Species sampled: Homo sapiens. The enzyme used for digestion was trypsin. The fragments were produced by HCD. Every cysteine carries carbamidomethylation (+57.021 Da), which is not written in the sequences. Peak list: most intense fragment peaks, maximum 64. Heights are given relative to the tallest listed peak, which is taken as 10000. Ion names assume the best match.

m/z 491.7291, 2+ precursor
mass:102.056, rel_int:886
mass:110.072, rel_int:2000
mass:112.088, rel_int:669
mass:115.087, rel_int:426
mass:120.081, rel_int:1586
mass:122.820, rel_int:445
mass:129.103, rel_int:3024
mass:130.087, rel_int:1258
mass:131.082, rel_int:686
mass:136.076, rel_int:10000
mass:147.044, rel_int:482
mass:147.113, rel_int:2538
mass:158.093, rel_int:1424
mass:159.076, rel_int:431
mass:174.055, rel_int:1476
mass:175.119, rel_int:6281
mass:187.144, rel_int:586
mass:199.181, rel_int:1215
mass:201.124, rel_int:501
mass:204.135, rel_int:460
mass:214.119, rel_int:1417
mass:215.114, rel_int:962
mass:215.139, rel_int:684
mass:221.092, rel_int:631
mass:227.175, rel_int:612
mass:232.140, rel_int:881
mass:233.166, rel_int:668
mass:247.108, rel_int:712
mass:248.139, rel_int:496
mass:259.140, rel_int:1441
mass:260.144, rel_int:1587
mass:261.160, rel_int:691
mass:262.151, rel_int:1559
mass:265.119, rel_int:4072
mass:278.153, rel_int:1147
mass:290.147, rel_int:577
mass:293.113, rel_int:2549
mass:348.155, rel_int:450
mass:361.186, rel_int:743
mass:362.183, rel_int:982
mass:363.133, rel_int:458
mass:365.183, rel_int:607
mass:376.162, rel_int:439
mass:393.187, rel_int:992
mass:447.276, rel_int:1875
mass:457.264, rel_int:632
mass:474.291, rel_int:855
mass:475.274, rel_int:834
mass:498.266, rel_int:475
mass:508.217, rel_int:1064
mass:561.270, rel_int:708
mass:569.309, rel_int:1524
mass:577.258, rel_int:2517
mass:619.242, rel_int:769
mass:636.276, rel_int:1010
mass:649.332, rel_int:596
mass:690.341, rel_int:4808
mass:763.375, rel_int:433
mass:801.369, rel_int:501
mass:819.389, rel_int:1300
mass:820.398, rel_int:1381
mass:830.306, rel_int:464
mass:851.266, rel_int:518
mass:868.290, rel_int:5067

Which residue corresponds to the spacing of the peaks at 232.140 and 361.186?
The step is 129.046; glutamate (E) has residue mass 129.043 and matches it.

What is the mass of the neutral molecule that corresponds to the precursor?
It comes to 981.444 Da, via (m/z − 1.00728) × 2.

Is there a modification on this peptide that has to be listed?
No, none.

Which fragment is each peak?
y1 +R (175.119) | y2 +G (232.140) | y3 +E (361.186) | y5 +SE (577.258) | y6 +L (690.341) | y7 +E (819.389) | b2 +YE (293.113) | y1-NH3 (158.093) | y2-NH3 (215.114) | y7-H2O (801.369) | a2 (265.119) | LS internal (201.124) | imm E (102.056) | imm R-NH3 (112.088) | imm Y (136.076)

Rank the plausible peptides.
YELSEEGR (prob. 99%)

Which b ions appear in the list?
b2.

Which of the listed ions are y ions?
y1, y2, y3, y5, y6 and y7.

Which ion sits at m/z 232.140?
mz=232.140; ion=y2; description=the last 2 residues (GR), charge 1+